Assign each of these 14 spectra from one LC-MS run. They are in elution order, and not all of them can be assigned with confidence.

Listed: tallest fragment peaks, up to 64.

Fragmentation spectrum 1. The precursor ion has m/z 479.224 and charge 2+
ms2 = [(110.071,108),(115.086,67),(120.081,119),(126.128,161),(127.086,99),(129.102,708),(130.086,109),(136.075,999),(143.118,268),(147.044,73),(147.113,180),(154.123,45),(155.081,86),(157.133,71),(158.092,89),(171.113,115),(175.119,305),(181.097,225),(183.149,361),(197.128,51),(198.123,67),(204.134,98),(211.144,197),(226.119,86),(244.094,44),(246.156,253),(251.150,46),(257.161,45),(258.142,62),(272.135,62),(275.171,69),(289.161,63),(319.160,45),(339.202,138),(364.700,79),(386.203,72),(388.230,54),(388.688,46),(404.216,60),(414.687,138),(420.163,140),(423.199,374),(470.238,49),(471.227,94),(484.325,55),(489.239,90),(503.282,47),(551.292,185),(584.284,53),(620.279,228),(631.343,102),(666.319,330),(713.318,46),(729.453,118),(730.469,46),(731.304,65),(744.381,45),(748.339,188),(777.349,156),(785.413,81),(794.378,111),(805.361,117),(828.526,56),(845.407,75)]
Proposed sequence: YQDYVNR - 99%
Fragment annotation: 175.119 -> y1 | 289.161 -> y2 | 388.230 -> y3 | 551.292 -> y4 | 666.319 -> y5 | 794.378 -> y6 | 158.092 -> y1-17 | 272.135 -> y2-17 | 777.349 -> y6-17 | 388.688 -> y6-18^2+ | 136.075 -> imm(Y)

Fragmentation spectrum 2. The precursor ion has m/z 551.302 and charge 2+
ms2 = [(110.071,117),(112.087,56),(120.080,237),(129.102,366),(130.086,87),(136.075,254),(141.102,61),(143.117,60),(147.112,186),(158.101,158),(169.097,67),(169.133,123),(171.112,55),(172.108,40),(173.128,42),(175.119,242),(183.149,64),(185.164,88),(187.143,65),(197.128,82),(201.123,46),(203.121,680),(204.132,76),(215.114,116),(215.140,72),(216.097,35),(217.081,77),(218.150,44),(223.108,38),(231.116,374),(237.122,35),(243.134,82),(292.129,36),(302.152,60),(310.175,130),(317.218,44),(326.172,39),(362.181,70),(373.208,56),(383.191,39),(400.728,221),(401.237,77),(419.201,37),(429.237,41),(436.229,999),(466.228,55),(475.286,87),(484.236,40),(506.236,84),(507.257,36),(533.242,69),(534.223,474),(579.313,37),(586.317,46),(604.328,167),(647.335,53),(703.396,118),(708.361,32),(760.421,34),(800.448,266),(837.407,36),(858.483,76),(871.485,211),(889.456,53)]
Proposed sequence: unassigned

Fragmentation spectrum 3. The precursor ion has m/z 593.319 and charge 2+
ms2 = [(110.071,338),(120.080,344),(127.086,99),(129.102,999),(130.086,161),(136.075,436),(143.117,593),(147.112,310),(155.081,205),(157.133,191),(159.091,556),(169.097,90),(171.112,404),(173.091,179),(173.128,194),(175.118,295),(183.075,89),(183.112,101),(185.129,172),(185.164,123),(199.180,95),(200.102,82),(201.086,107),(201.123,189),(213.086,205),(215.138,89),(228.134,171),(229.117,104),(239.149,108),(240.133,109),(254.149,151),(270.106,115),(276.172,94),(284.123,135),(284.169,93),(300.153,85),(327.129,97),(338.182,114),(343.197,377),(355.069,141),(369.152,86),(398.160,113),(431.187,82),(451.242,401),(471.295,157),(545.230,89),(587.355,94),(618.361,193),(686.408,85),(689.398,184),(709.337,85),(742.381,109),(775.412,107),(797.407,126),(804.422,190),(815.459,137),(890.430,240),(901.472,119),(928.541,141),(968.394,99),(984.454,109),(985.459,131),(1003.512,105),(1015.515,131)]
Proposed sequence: VAGGPDAFKPGVA - 99%
Fragment annotation: 343.197 -> y4 | 471.295 -> y5 | 618.361 -> y6 | 689.398 -> y7 | 804.422 -> y8 | 901.472 -> y9 | 451.242 -> y9^2+ | 1015.515 -> y11 | 171.112 -> b2 | 228.134 -> b3 | 143.117 -> a2 | 254.149 -> int. PGV | 270.106 -> int. GPD | 284.123 -> int. PDA | 327.129 -> int. GGPD | 120.080 -> imm(F)

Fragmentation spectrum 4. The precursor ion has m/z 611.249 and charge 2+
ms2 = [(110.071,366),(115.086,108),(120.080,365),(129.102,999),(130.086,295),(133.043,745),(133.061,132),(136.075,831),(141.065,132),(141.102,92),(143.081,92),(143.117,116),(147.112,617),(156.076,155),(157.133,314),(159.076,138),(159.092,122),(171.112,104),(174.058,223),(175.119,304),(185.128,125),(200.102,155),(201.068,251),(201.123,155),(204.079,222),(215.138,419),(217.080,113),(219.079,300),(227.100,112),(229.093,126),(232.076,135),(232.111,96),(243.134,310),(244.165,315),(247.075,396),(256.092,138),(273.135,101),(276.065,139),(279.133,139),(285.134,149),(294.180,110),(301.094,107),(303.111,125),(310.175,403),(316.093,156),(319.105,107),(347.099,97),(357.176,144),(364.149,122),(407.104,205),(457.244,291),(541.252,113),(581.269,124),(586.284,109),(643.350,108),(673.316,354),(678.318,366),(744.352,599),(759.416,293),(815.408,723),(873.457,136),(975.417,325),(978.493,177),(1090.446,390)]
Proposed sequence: MDC[+57.0215]AASEFYK - 99%
Fragment annotation: 147.112 -> y1 | 310.175 -> y2 | 457.244 -> y3 | 586.284 -> y4 | 673.316 -> y5 | 744.352 -> y6 | 975.417 -> y8 | 1090.446 -> y9 | 247.075 -> b2 | 407.104 -> b3 | 129.102 -> y1-18 | 130.086 -> y1-17 | 219.079 -> a2 | 303.111 -> int. C[+57.0215]AA | 347.099 -> int. DC[+57.0215]A | 364.149 -> int. SEF | 120.080 -> imm(F) | 133.043 -> imm(C(cam)) | 136.075 -> imm(Y)

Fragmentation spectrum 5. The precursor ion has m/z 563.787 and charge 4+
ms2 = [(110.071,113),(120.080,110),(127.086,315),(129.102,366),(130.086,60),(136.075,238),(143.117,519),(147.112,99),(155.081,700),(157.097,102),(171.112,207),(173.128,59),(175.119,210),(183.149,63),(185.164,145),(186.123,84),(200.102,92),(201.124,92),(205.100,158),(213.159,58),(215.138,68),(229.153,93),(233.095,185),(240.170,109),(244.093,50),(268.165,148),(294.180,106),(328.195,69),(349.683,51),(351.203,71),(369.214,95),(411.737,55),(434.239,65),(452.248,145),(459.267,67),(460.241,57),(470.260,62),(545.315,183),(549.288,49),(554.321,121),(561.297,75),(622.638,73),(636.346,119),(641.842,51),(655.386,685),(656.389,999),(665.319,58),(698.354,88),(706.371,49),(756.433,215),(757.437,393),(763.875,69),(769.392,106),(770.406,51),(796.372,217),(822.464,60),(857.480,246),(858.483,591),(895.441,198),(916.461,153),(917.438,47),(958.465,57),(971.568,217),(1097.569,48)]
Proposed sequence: GLAQQDLDEGKSQIAHGETVR - 90%
Fragment annotation: 175.119 -> y1 | 561.297 -> y5 | 698.354 -> y6 | 349.683 -> y6^2+ | 769.392 -> y7 | 1097.569 -> y10 | 549.288 -> y10^2+ | 641.842 -> y12^2+ | 706.371 -> y13^2+ | 763.875 -> y14^2+ | 171.112 -> b2 | 143.117 -> a2 | 110.071 -> imm(H)

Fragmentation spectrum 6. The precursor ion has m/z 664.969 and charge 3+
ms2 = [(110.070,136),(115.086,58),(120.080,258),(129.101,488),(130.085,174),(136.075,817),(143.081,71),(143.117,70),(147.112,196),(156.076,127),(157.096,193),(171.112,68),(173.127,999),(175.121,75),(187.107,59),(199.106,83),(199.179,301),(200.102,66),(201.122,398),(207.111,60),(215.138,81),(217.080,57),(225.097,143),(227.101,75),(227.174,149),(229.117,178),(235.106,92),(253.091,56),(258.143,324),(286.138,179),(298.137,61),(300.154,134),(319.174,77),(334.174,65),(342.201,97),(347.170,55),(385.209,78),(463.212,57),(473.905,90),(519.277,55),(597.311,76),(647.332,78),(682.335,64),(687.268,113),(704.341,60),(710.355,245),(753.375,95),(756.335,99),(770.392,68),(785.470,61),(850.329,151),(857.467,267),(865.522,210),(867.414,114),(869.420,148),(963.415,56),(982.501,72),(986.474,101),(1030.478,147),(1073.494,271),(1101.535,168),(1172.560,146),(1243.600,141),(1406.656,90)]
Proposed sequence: N[+0.9840]HFASEYIYNAYKDEK - 98%
Fragment annotation: 147.112 -> y1 | 519.277 -> y4 | 682.335 -> y5 | 753.375 -> y6 | 867.414 -> y7 | 1030.478 -> y8 | 253.091 -> b2 | 687.268 -> b6 | 850.329 -> b7 | 963.415 -> b8 | 129.101 -> y1-18 | 130.085 -> y1-17 | 258.143 -> y2-18 | 225.097 -> a2 | 110.070 -> imm(H) | 120.080 -> imm(F) | 136.075 -> imm(Y)

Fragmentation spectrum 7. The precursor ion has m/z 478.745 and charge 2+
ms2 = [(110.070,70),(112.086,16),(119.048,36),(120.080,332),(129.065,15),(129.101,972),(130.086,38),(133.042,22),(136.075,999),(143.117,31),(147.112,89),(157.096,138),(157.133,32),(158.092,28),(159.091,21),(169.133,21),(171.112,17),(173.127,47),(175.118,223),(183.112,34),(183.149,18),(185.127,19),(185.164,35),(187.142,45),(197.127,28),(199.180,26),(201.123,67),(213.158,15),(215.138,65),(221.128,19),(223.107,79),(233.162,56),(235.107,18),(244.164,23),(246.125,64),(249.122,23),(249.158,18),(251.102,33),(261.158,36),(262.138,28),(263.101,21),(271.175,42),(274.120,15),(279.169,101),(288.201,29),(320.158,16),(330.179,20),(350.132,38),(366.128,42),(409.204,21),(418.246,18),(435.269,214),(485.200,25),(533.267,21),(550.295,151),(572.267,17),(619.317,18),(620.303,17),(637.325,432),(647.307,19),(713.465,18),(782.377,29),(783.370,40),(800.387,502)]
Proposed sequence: GVYSDFLR - 99%
Fragment annotation: 175.118 -> y1 | 288.201 -> y2 | 435.269 -> y3 | 550.295 -> y4 | 637.325 -> y5 | 800.387 -> y6 | 157.096 -> b2 | 320.158 -> b3 | 158.092 -> y1-17 | 271.175 -> y2-17 | 418.246 -> y3-17 | 533.267 -> y4-17 | 619.317 -> y5-18 | 620.303 -> y5-17 | 129.101 -> a2 | 223.107 -> int. YS-28 | 233.162 -> int. FL-28 | 235.107 -> int. DF-28 | 251.102 -> int. YS | 261.158 -> int. FL | 263.101 -> int. DF | 350.132 -> int. SDF | 366.128 -> int. YSD | 112.086 -> imm(R-17) | 120.080 -> imm(F) | 136.075 -> imm(Y)

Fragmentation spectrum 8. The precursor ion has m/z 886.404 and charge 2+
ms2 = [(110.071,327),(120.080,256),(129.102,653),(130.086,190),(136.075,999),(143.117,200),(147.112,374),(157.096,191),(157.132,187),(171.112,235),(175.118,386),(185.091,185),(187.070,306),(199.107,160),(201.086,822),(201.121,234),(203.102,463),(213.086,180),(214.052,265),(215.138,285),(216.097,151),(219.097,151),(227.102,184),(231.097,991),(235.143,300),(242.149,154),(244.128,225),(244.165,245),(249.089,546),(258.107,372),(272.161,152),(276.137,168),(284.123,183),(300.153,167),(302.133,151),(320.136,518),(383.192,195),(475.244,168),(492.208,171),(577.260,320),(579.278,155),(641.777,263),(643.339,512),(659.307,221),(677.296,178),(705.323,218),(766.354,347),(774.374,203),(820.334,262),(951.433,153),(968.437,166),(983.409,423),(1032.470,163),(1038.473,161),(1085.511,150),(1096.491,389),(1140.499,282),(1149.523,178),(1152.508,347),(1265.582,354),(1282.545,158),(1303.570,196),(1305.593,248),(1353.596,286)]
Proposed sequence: M[+15.9949]KQTAEDYLGEAVTEA - 99%
Fragment annotation: 219.097 -> y2 | 276.137 -> b2 | 705.323 -> b6 | 820.334 -> b7 | 983.409 -> b8 | 492.208 -> b8^2+ | 1096.491 -> b9 | 577.260 -> b10^2+ | 1282.545 -> b11 | 641.777 -> b11^2+ | 1353.596 -> b12 | 677.296 -> b12^2+ | 201.086 -> y2-18 | 302.133 -> y3-18 | 258.107 -> int. GEA | 272.161 -> int. AVT | 300.153 -> int. LGE | 136.075 -> imm(Y)

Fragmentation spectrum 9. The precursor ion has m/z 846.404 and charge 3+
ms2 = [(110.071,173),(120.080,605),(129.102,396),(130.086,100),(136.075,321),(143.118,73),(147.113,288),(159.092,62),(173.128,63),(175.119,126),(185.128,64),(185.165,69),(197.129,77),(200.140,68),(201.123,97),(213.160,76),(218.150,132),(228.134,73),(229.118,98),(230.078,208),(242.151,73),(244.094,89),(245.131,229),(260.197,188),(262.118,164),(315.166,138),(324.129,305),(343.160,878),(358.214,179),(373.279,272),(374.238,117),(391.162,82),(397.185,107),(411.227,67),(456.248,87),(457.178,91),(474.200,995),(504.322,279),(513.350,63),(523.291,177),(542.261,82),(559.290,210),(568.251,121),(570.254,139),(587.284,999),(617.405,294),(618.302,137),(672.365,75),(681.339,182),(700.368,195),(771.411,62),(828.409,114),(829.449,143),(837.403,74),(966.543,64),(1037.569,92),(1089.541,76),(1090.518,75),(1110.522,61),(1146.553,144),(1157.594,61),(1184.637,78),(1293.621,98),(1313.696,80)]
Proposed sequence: FNEM[+15.9949]VETEGGLEFADQHVIGVAK isolated at M+1 - 90%
Fragment annotation: 147.113 -> y1 | 218.150 -> y2 | 374.238 -> y4 | 966.543 -> y9 | 1037.569 -> y10 | 1184.637 -> y11 | 1313.696 -> y12 | 262.118 -> b2 | 391.162 -> b3 | 129.102 -> y1-18 | 130.086 -> y1-17 | 200.140 -> y2-18 | 201.123 -> y2-17 | 474.200 -> b4-64 | 110.071 -> imm(H) | 120.080 -> imm(F)

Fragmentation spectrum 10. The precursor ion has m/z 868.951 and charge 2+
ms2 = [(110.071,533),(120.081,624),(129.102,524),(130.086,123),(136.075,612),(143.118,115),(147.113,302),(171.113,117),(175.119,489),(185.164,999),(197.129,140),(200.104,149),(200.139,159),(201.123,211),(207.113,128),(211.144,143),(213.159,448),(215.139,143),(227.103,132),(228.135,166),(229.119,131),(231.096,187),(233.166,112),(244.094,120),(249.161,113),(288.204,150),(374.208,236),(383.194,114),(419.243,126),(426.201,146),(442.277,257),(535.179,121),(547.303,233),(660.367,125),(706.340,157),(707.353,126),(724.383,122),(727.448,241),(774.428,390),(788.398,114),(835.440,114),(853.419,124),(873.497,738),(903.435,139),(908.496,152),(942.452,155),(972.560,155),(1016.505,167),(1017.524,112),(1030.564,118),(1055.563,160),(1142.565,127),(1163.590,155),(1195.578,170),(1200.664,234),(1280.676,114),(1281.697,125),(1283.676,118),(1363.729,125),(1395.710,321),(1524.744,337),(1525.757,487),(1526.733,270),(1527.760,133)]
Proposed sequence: LVEDN[-17.0265]GPGVVNIQMIR - 70%
Fragment annotation: 175.119 -> y1 | 288.204 -> y2 | 419.243 -> y3 | 547.303 -> y4 | 774.428 -> y6 | 873.497 -> y7 | 972.560 -> y8 | 1280.676 -> y12 | 1395.710 -> y13 | 1524.744 -> y14 | 213.159 -> b2 | 185.164 -> a2 | 1525.757 -> y14 isotope

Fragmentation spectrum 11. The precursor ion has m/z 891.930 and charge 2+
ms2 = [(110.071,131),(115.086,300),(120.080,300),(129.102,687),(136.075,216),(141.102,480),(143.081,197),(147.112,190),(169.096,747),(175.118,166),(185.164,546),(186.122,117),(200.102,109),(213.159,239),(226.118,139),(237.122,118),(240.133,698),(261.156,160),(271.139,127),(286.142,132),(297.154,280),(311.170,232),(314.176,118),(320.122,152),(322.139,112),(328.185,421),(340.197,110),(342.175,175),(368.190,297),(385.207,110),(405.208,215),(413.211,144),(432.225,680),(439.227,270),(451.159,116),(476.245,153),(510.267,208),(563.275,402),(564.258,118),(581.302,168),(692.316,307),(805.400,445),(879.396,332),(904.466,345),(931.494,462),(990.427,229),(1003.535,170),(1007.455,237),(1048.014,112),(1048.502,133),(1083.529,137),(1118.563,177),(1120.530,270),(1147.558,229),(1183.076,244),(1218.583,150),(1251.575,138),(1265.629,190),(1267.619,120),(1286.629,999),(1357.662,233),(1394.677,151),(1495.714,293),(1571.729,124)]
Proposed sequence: VIN[+0.9840]GFMIQGGGFEPGMK - 99%
Fragment annotation: 147.112 -> y1 | 432.225 -> y4 | 879.396 -> y9 | 1007.455 -> y10 | 1120.530 -> y11 | 1251.575 -> y12 | 213.159 -> b2 | 328.185 -> b3 | 385.207 -> b4 | 129.102 -> y1-18 | 990.427 -> y10-17 | 185.164 -> a2 | 320.122 -> int. N[+0.9840]GF | 451.159 -> int. N[+0.9840]GFM | 120.080 -> imm(F)

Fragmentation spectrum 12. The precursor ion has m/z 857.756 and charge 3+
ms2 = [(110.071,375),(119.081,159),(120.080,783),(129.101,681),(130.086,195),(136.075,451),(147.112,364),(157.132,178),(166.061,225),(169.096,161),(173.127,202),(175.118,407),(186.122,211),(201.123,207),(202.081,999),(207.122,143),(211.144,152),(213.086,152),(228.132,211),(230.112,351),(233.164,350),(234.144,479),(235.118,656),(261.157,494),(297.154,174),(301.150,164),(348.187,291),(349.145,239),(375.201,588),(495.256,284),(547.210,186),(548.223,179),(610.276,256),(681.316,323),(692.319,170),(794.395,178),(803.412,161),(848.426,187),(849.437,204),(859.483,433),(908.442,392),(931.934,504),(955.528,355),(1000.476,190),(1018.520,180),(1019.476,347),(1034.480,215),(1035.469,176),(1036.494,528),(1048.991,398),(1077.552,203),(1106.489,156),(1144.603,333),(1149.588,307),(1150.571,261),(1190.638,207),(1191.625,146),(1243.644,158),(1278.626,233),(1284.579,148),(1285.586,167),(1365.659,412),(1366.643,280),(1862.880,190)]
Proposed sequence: LFNVPHPDEGEGSFLDRLTPDSK isolated at M+1 - 90%
Fragment annotation: 147.112 -> y1 | 234.144 -> y2 | 1191.625 -> y10 | 1862.880 -> y17 | 931.934 -> y17^2+ | 1000.476 -> y18^2+ | 1048.991 -> y19^2+ | 261.157 -> b2 | 375.201 -> b3 | 129.101 -> y1-18 | 130.086 -> y1-17 | 681.316 -> b13-18^2+ | 233.164 -> a2 | 348.187 -> int. SFL | 110.071 -> imm(H) | 120.080 -> imm(F)

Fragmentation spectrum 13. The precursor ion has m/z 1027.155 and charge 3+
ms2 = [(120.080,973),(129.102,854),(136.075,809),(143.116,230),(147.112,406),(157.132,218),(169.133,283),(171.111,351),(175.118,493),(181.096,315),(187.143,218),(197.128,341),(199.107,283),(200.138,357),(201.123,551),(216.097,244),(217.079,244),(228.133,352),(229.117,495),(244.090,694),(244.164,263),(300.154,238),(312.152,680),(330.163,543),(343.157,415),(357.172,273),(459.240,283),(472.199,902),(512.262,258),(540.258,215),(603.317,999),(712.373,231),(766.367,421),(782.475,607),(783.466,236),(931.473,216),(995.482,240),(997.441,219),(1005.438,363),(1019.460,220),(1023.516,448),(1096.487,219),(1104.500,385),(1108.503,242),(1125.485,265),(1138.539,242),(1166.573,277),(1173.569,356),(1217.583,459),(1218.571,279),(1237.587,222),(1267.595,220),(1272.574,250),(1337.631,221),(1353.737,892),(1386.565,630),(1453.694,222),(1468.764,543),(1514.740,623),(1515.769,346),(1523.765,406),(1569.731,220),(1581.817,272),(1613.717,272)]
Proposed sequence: AEVMEAAANAC[+57.0215]DFALPTVLVNDQC[+57.0215]EALR isolated at M+1 - 55%
Fragment annotation: 175.118 -> y1 | 1005.438 -> y8 | 1104.500 -> y9 | 1217.583 -> y10 | 1514.740 -> y13 | 300.154 -> b3 | 120.080 -> imm(F)

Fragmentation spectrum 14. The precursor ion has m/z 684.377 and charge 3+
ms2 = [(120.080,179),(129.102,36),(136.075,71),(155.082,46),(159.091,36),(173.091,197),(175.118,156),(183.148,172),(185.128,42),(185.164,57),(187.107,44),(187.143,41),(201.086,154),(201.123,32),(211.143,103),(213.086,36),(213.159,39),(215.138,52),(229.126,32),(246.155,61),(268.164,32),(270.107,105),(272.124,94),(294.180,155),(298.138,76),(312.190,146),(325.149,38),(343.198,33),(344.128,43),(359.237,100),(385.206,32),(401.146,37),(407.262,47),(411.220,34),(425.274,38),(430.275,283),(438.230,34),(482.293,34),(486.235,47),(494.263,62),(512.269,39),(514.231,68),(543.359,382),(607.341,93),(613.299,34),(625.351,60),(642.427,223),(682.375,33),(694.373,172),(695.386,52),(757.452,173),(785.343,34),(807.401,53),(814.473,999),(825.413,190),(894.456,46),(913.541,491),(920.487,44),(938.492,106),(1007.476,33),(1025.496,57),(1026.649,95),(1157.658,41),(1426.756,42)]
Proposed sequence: AEPITIGPDMLVGDVIALAR - 99%
Fragment annotation: 175.118 -> y1 | 246.155 -> y2 | 359.237 -> y3 | 430.275 -> y4 | 543.359 -> y5 | 642.427 -> y6 | 757.452 -> y7 | 814.473 -> y8 | 913.541 -> y9 | 1157.658 -> y11 | 1426.756 -> y14 | 201.086 -> b2 | 298.138 -> b3 | 411.220 -> b4 | 512.269 -> b5 | 625.351 -> b6 | 682.375 -> b7 | 894.456 -> b9 | 1025.496 -> b10 | 229.126 -> y2-17 | 494.263 -> b5-18 | 607.341 -> b6-18 | 1007.476 -> b10-18 | 173.091 -> a2 | 155.082 -> int. GP | 183.148 -> int. PI-28 | 185.128 -> int. IA | 185.164 -> int. LV-28 | 187.143 -> int. IT-28 | 211.143 -> int. PI | 213.086 -> int. PD | 213.159 -> int. LV | 215.138 -> int. IT | 268.164 -> int. IGP | 270.107 -> int. GPD | 272.124 -> int. VGD | 294.180 -> int. PIT-18 | 312.190 -> int. PIT | 344.128 -> int. PDM | 385.206 -> int. LVGD | 401.146 -> int. GPDM | 425.274 -> int. PITI | 482.293 -> int. PITIG | 613.299 -> int. PDMLVG

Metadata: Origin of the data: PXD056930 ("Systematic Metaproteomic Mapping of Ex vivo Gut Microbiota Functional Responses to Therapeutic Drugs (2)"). The proteins were cleaved with trypsin. Run on Orbitrap Exploris 480, fragmented with HCD.